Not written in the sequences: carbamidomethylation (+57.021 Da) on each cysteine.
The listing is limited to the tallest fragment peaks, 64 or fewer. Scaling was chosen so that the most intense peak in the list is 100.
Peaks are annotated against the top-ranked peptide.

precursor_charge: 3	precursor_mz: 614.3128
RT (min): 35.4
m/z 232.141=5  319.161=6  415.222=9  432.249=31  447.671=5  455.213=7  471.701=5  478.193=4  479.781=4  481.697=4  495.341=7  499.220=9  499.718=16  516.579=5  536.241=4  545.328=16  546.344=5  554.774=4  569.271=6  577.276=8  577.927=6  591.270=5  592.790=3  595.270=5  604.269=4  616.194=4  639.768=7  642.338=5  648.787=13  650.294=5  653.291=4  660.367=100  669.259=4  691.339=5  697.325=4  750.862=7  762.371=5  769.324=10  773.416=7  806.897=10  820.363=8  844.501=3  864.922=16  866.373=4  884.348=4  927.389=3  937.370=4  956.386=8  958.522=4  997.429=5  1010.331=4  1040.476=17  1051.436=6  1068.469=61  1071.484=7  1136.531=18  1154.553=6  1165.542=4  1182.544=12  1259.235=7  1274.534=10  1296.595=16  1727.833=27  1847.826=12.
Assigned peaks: y2 at 232.141, y4-NH3 at 415.222, y4 at 432.249, b9++ at 499.220, y5 at 545.328, b11++ at 591.270, b12++ at 648.787, y6 at 660.367, y15++ at 806.897, y8 at 844.501, y9 at 958.522, b9 at 997.429, a10 at 1040.476, b10-NH3 at 1051.436, b10 at 1068.469, b12 at 1296.595, y16 at 1727.833
Interpretation: LDLMDHGTNALDIISGR (99%)
Monoisotopic mass: 1839.9149 Da; Precursor mass error: +0.9 ppm; Intensity explained: 53%; Backbone bonds with an ion: 9 of 16; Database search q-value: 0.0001; Species: Periconia digitata; Measured neutral mass: 1839.917 Da

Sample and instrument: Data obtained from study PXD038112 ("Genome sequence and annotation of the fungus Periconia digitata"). organism=Periconia digitata. Conditions of this sample: strain: Y3 (CNCM I-4278); material: mycelium. Digested with trypsin. Spectrometer: timsTOF Pro.